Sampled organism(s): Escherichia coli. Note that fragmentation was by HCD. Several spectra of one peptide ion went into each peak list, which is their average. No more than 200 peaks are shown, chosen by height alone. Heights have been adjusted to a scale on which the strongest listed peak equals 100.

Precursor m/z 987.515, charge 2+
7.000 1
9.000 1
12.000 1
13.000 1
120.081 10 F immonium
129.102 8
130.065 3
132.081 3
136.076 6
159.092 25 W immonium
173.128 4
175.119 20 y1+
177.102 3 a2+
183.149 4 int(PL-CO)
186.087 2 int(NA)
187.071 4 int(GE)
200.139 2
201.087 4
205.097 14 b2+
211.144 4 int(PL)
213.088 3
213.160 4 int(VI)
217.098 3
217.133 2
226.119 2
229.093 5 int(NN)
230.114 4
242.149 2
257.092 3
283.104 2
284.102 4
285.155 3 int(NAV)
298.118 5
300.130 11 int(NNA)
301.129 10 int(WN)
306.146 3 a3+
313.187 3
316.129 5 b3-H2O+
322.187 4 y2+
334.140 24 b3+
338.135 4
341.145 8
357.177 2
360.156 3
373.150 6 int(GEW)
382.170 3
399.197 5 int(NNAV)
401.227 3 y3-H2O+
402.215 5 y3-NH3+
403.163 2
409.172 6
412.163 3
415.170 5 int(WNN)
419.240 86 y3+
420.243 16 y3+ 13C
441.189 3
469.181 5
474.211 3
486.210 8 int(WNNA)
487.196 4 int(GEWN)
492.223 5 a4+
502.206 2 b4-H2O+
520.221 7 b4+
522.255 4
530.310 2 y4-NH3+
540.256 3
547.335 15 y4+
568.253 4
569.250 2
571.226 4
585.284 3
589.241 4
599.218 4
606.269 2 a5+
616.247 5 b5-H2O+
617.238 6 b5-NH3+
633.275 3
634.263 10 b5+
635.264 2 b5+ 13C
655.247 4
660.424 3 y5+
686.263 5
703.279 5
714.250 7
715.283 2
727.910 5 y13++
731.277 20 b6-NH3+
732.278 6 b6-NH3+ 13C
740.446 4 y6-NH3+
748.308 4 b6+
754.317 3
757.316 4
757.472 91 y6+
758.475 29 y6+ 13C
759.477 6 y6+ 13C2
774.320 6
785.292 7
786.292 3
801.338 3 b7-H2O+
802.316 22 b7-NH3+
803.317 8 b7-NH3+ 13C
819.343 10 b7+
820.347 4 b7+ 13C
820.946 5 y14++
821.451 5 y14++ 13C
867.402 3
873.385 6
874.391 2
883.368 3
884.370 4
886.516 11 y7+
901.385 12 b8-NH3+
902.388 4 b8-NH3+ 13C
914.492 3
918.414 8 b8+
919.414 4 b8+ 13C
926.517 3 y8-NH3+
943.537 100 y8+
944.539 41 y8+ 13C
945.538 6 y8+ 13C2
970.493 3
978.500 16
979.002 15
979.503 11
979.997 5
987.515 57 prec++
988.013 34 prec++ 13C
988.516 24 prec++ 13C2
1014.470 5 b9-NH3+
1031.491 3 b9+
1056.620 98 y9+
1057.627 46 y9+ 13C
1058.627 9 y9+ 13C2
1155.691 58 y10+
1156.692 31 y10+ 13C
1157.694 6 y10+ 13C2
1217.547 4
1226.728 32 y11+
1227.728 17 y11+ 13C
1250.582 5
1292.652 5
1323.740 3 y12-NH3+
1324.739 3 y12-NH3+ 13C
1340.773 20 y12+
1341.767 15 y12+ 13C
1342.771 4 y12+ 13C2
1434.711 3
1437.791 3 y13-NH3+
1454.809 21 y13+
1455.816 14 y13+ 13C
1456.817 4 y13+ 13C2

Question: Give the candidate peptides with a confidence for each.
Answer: FGEWNNAVIGEPLKPFR
Confidence: almost certain
Close rivals: n/a

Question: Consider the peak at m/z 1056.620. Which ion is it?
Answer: You are looking at y9+ at m/z 1056.620, which corresponds to the last 9 residues (IGEPLKPFR), charge 1+.

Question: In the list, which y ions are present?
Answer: y1, y2, y3, y4, y5, y6, y7, y8, y9, y10, y11, y12, y13 and y14.